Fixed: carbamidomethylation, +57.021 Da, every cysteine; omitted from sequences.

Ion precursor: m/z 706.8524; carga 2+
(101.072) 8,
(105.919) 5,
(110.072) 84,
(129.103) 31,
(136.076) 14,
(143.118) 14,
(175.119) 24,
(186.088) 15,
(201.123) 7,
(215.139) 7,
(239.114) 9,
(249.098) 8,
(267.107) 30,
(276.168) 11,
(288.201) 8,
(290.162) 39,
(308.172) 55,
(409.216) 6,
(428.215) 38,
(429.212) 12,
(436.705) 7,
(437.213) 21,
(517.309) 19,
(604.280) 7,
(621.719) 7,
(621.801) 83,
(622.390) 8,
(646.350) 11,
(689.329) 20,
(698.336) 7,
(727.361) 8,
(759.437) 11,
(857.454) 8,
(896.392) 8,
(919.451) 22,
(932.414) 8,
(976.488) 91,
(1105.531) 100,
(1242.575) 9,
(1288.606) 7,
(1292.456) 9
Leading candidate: GLHEGCIEQITR
Reliability: secure, 99%
Modifications: only the fixed ones | Elemental formula: C58H97N19O20S | Theoretical neutral mass: 1411.6878 Da | Precursor error: +1.7 ppm | Share of listed intensity explained: 73% | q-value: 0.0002 | Order not shown by the fragments: G1-L2, G5-C6, Q9-I10
Assignments: 101.072 imm Q, 110.072 imm H, 143.118 a2, 175.119 y1, 215.139 IT internal, 239.114 HE-CO internal, 249.098 HE-H2O internal, 267.107 HE internal, 276.168 y2, 290.162 b3-H2O, 308.172 b3, 409.216 a4, 437.213 b4, 517.309 y4, 621.801 y10²⁺, 646.350 y5, 698.336 precursor-NH3²⁺, 759.437 y6, 896.392 b8, 976.488 y8, 1105.531 y9, 1242.575 y10

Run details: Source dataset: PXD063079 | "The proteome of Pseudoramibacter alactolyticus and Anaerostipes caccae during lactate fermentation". Organisms in this study: Anaerostipes caccae and Pseudoramibacter alactolyticus. Recorded for this sample: material: cells; time: mid-exponential phase. Digestion was done with trypsin. Instrument: Q Exactive, HCD.